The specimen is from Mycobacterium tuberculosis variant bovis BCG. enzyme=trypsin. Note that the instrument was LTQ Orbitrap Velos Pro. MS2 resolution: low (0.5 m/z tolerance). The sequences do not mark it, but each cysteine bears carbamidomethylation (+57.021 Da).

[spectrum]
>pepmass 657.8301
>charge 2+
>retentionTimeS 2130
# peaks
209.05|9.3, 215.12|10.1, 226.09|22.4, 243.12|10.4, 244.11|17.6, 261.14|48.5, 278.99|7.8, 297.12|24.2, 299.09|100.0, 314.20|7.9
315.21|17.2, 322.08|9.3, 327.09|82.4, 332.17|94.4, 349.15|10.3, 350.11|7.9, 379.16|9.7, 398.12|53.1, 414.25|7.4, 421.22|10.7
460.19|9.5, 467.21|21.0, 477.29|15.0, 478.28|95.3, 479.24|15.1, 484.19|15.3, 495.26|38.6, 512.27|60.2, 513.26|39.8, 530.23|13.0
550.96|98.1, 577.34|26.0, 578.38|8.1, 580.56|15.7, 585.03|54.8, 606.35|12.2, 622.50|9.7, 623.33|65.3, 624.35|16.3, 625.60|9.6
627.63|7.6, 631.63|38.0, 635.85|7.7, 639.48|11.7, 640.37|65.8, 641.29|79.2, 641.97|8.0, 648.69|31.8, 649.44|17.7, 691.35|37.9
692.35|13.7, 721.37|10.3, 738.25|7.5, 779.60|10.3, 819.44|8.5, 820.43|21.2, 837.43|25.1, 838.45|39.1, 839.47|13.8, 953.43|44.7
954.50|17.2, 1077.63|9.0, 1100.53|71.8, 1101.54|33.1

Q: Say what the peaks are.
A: 322.08 (y2); 421.22 (y3); 478.28 (y4); 577.34 (y5); 691.35 (y6); 838.45 (y7); 953.43 (y8); 1100.53 (y9); 550.96 (y9^2); 215.12 (b2); 477.29 (b4); 738.25 (b6); 837.43 (b7); 606.35 (b5-H2O); 721.37 (b6-NH3); 819.44 (b7-H2O); 460.19 (y4-H2O or b4-NH3); 820.43 (b7-NH3 or y7-H2O); 648.69 (precursor-H2O^2); 479.24 (y4 isotope); 578.38 (y5 isotope); 692.35 (y6 isotope); 839.47 (y7 isotope); 954.50 (y8 isotope); 1101.54 (y9 isotope)

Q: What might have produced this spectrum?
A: TLFDFNVGVM(ox)R
Match confidence: firm

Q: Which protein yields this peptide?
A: DUF4389 domain-containing protein (A4S10_01986, A0A066RZL1), residues 64 to 74 (other genes whose proteins hold it: 2).